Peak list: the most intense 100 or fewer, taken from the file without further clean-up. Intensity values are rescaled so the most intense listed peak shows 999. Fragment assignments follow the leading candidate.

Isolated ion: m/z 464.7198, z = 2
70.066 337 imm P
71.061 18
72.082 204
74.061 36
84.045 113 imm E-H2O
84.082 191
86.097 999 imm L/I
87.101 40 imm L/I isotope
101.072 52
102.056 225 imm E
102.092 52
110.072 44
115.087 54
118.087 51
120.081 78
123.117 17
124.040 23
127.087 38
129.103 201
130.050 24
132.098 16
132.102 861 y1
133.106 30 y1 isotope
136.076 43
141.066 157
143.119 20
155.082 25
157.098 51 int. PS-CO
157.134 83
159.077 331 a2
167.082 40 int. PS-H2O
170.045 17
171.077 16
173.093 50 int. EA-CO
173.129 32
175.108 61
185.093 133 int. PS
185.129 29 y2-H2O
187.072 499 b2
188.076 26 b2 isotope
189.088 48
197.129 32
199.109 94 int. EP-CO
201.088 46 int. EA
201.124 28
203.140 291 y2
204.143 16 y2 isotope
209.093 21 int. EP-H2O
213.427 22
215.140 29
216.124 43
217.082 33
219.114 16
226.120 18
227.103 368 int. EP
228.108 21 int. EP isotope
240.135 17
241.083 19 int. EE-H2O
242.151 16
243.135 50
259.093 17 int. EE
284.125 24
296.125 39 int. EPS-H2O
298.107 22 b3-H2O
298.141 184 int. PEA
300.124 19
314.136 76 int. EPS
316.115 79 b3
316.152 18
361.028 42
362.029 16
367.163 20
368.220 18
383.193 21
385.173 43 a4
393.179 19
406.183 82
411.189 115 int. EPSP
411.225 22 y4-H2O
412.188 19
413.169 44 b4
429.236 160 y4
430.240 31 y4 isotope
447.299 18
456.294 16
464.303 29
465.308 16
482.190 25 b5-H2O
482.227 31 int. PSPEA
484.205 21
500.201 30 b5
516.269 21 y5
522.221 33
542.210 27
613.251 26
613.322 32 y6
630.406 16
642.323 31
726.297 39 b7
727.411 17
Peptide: GEEPSPEAL, near certain
Mods: none
Elemental formula: C39H61N9O17
Calculated monoisotopic mass: 927.4185 Da
Matched intensity: 70%
Bonds covered: 6 of 8
Observed mass: 927.425 Da
Residues the ladder does not order: G1-E2, P6-E7

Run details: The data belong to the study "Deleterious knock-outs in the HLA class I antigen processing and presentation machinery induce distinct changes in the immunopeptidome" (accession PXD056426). Organism(s): Homo sapiens. Sample conditions: strain: HAP1; material: cultured cells; extract: HLA class I immunopeptides (W6/32 immunoprecipitation). There was no protease digestion in this experiment. The instrument in this experiment was Q Exactive HF; ions were fragmented by HCD.